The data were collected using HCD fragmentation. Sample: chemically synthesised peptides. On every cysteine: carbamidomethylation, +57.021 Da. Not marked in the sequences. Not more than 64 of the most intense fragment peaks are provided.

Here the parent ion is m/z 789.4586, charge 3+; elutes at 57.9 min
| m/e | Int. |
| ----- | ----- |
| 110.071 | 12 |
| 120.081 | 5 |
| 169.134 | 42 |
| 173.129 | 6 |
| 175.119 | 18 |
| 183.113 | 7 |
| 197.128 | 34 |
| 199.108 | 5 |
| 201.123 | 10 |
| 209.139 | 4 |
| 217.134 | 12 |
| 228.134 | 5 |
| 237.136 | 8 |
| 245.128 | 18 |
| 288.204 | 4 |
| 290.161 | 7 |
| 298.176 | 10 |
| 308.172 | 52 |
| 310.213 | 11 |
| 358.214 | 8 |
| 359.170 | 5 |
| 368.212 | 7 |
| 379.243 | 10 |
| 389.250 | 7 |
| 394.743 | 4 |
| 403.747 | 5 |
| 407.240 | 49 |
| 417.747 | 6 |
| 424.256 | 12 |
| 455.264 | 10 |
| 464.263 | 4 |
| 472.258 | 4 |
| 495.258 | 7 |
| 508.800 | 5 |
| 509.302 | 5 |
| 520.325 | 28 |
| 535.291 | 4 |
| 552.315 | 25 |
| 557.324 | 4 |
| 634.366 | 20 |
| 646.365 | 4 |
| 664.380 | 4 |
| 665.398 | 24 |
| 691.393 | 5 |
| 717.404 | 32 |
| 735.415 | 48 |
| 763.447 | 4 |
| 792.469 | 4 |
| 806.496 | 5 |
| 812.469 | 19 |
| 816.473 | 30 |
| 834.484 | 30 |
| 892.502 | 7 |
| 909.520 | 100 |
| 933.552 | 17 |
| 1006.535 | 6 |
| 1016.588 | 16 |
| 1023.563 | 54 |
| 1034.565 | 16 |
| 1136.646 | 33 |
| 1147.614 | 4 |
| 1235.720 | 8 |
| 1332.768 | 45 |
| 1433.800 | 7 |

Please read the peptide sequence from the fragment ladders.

With a charge of 3+, the precursor at m/z 789.4586 amounts to 2365.354 Da as a neutral molecule.

With water plus a proton (19.018) as the starting point, the y ladder from the C-terminus reads:
y1 175.119: +156.101 = R
y2 288.204: +113.085 = L/I
y3 389.250: +101.046 = T
y4 552.315: +163.065 = Y
y5 665.398: +113.083 = L/I
y6 812.469: +147.071 = F
y7 909.520: +97.051 = P
y8 1023.563: +114.043 = N
y9 1136.646: +113.083 = L/I
y10 1235.720: +99.074 = V
y11 1332.768: +97.048 = P
Last y ion to MH+: 1033.59 = a gap (residues unknown)

b ions read from the N-terminal end; the starting point is a proton (1.007):
b ion 308.172: +307.165 = a gap (residues unknown)
b ion 407.240: +99.068 = V
b ion 520.325: +113.085 = L/I
b ion 634.366: +114.041 = N
b ion 735.415: +101.049 = T
b ion 834.484: +99.069 = V
b ion 933.552: +99.068 = V

From b 933.552, y 1332.768 and the neutral mass: 101.05 = T

These steps get as far as {307.165}VLNTVVTPVLNPFLYTLR, leaving the gaps open. I and L are not distinguished.

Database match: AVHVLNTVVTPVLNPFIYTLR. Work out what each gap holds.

307.165 = AVH (calculated 307.164)
Peptide mass: 2365.352 Da (calculated).

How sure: 0.99
Assigned peaks:
* 909.520 = y(7)
* 1023.563 = y(8)
* 308.172 = b(3)
* 407.240 = b(4)
* 735.415 = b(7)
* 1332.768 = y(11)
* 169.134 = int(PV-CO)
* 197.128 = int(PV)
* 1136.646 = y(9)
* 717.404 = y(12)++
* 834.484 = b(8)
* 816.473 = y(14)++
* 520.325 = b(5)
* 552.315 = y(4)
* 665.398 = y(5)
* 634.366 = b(6)
* 812.469 = y(6)
* 175.119 = y(1)
* 245.128 = int(PF)
* 933.552 = b(9)
* 1016.588 = b(10)-H2O
* 110.071 = Imm-H
* 217.134 = int(PF-CO)
* 424.256 = int(PVLN)
* 310.213 = int(PVL)
* 298.176 = int(VTP)
* 201.123 = int(TV)
* 379.243 = a(4)
* 455.264 = y(7)++
* 237.136 = int(VH)
* 358.214 = int(PFI)
* 1235.720 = y(10)
* 290.161 = b(3)-H2O
* 389.250 = y(3)
* 368.212 = b(7)++
* 183.113 = int(TV-H2O)
* 892.502 = y(7)-NH3
* 173.129 = int(TV-CO)
* 417.747 = b(8)++
* 1006.535 = y(8)-NH3
* 228.134 = int(LN)
* 509.302 = b(10)-H2O++ 13C
* 199.108 = int(TP)
* 359.170 = int(NPF)
* 508.800 = b(10)-H2O++
* 120.081 = Imm-F
* 535.291 = y(4)-NH3
* 288.204 = y(2)
* 557.324 = b(11)-H2O++
* 209.139 = int(VH-CO)
* 464.263 = int(HVLN)
* 472.258 = int(LNPF)